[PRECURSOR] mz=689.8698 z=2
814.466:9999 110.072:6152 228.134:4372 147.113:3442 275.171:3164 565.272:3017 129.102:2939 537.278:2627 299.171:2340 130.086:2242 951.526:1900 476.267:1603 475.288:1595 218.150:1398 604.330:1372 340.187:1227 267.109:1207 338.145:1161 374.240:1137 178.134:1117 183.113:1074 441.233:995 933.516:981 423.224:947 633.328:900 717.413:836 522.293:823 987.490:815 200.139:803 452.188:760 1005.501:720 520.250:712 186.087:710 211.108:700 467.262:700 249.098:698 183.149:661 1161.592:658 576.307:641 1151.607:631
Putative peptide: LNAEHPIETVGAK (confidence 99%)
Formula: C60H99N17O20
Theoretical neutral mass: 1377.7252 Da
Bond coverage: 12 of 12
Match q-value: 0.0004
Observed mass: 1377.725 Da
Fragment annotation: 147.113 y1, 218.150 y2, 275.171 y3, 374.240 y4, 475.288 y5, 604.330 y6, 717.413 y7, 814.466 y8, 951.526 y9, 476.267 y9++, 1151.607 y11, 576.307 y11++, 633.328 y12++, 228.134 b2, 299.171 b3, 565.272 b5, 1005.501 b9, 1161.592 b11, 129.102 y1-H2O, 130.086 y1-NH3, 933.516 y9-H2O, 467.262 y9-H2O++, 211.108 b2-NH3, 987.490 b9-H2O, 200.139 a2, 537.278 a5, 186.087 internal NA, 249.098 internal EH-H2O, 267.109 internal EH, 338.145 internal AEH, 340.187 internal PIE, 441.233 internal PIET, 452.188 internal NAEH, 110.072 imm H

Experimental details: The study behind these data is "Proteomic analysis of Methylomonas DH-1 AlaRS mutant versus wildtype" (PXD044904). The sample analysed here came from Methylomonas sp. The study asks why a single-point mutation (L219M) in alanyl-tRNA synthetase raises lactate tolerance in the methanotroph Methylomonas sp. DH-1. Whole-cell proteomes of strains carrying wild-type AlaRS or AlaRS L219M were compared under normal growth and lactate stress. Conditions of this sample: strain: DH-1; material: cells; medium: nitrate mineral salts medium with 20% methane. Proteolysis was carried out with trypsin. Note that the data were acquired on Q Exactive Plus with HCD fragmentation.